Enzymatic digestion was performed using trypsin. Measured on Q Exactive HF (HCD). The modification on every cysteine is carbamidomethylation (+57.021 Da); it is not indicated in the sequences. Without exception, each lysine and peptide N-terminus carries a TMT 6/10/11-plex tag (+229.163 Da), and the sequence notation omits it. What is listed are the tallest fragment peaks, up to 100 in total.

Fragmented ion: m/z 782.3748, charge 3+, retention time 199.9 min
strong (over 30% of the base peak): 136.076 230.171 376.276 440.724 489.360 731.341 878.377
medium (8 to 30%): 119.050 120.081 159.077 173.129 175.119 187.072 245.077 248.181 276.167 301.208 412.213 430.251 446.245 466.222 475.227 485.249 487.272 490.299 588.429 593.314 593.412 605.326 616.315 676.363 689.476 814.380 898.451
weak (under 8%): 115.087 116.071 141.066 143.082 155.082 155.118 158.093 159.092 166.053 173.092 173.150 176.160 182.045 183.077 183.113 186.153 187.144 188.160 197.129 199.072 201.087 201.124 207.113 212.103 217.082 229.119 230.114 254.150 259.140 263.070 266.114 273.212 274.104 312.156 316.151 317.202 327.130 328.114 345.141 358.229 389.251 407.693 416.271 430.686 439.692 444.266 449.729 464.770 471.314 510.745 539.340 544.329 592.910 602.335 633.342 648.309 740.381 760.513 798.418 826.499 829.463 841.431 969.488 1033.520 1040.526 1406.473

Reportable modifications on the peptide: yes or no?
Yes, specifically oxidation on M6.

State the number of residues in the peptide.
19 residues in total.

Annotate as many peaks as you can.
imm. Y at 136.076; y1-NH3 at 158.093; y1 at 175.119; intact tag at 230.171; y2-NH3 at 259.140; a1 at 273.212; y2 at 276.167; b1 at 301.208; internal SID at 316.151; y3 at 389.251; b2 at 430.251; b3 at 487.272; y4 at 490.299; y5 at 605.326; b4 at 616.315; y6 at 676.363; b5 at 731.341; b6-CH4SO at 814.380; b6 at 878.377; y9 at 1033.520

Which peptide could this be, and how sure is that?
AEGEDM[Oxidation]YASIDELADTLTR
Reliability: secure
Further peaks fit a co-eluting peptide: TDFFTGAASADAAEATVLK/3 at m/z 782.09, with y1 at 376.276; b2 at 446.245; y2 at 489.360; y3 at 588.429; b3 at 593.314; y4 at 689.476; b4 at 740.381; y5 at 760.513; b5 at 841.431; b6 at 898.451; b7 at 969.488; b8 at 1040.526